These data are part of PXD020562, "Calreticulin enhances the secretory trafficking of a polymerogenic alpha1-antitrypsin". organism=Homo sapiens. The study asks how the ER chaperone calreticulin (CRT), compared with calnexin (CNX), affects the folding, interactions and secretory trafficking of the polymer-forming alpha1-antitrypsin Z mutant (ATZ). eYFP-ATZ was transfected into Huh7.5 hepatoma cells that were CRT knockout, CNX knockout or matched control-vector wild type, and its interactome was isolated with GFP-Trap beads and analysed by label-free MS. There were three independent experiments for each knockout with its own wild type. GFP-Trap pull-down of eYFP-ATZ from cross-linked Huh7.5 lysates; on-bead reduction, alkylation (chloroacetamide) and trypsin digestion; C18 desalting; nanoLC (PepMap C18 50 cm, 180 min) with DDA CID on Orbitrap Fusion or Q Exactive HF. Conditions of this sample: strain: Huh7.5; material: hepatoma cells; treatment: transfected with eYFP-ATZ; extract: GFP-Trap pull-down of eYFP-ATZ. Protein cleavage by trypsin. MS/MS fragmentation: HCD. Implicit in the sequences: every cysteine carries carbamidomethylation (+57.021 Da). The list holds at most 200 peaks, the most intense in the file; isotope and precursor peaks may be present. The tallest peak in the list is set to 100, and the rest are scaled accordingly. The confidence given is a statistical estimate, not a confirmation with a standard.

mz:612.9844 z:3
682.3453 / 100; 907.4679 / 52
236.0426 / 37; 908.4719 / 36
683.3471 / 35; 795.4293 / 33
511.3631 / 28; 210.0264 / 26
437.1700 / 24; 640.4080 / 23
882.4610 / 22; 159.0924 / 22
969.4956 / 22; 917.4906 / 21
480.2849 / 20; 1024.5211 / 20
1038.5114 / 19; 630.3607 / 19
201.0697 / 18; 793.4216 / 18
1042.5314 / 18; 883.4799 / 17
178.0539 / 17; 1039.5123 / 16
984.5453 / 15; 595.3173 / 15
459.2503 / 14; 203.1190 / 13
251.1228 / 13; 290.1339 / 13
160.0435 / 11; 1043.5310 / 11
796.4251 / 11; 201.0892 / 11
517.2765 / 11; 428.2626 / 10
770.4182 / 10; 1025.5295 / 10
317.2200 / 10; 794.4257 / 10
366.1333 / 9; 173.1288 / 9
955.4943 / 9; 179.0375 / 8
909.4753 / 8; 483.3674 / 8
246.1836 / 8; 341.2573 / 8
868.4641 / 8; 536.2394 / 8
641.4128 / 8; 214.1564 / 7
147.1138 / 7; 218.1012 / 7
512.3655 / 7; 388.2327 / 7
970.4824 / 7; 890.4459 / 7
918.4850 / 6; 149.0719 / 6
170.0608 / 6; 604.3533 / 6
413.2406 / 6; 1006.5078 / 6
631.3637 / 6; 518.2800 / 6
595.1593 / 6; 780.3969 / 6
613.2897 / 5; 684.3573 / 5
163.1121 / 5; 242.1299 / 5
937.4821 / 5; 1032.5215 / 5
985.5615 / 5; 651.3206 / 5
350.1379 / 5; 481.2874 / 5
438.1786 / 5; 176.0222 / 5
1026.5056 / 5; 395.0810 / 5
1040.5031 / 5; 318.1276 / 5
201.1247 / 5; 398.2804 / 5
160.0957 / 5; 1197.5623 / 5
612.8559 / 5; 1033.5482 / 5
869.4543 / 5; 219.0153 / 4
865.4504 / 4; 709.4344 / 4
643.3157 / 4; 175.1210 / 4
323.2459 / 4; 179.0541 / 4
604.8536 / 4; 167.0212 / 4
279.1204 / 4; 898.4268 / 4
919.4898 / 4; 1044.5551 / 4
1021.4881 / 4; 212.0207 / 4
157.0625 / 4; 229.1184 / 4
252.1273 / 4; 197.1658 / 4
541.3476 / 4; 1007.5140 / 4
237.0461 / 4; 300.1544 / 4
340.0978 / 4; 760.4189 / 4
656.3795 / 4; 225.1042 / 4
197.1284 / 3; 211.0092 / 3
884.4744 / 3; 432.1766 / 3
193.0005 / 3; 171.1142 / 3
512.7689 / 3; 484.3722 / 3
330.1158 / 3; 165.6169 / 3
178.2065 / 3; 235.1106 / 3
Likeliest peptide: not identified
Neutral mass: 1835.931 Da